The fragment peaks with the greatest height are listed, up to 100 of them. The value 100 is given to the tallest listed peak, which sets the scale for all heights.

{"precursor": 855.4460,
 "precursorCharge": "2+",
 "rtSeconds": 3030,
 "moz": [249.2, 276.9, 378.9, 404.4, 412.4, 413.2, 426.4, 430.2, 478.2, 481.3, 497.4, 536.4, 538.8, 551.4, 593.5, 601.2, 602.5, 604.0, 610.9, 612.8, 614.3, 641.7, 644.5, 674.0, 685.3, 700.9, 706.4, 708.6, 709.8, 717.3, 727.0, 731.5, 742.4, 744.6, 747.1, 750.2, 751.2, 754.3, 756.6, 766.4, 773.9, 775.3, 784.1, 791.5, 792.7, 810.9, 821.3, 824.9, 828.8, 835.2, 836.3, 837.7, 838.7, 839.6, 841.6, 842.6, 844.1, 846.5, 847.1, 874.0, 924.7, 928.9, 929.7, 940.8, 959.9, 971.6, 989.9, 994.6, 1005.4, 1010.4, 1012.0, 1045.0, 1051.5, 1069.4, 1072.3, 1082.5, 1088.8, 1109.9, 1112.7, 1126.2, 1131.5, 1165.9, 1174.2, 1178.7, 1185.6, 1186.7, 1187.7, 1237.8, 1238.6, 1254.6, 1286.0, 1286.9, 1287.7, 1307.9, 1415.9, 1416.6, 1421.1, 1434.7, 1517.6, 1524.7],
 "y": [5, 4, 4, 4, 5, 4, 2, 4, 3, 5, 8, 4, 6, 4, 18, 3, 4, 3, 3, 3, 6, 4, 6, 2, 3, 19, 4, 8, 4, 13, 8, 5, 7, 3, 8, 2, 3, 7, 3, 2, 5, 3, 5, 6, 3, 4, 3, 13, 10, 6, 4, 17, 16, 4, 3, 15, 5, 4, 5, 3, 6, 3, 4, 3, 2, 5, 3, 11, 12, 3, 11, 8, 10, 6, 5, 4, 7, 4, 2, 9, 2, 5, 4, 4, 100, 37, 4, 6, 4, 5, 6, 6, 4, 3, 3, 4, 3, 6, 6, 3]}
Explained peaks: 731.5 y6; 1088.8 y9 +EDL; 1185.6 y10 +P; 593.5 y10^2; 1286.9 y11 +T; 1307.9 b11; 1421.1 b12 +L; 1415.9 y12-H2O; 708.6 y12-H2O^2; 497.4 a4; 1186.7 y10+i; 1287.7 y11+i
Sequences that fit:
  YLFTPEDLQSILDR (very high)
Formula: C78H120N18O25
Monoisotopic mass: 1708.8672 Da
Error: +6.0 ppm
Explained intensity: 30%
Bond coverage: 6 of 13
Protein: 33 kDa chaperonin (hslO, A0A5D0WVD7)
Location: 275-288
Stretches of unproven order: Y1-F3, E6-L8, Q9-I11, D13-R14

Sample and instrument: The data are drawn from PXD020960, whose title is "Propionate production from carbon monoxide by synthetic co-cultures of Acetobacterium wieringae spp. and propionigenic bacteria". The study covers Acetobacterium wieringae and Anaerotignum neopropionicum DSM 3847. Conditions of this sample: strain: Acetobacterium wieringae strain JM + Anaerotignum neopropionicum DSM 3847; material: cell pellet; treatment: carbon monoxide with 20 mM acetate; medium: basal medium with 1 mM formate, 0.1 g/L yeast extract, 20 mM acetate, CO/N2/CO2 (50:30:20) headspace; time: day 4; extract: SDS lysate, in-gel trypsin digest; fraction: gel slice 2. Enzyme used for proteolysis: trypsin. MS/MS on LTQ Orbitrap, fragmentation by CID. Low-resolution MS/MS; allow 0.5 m/z on fragment masses.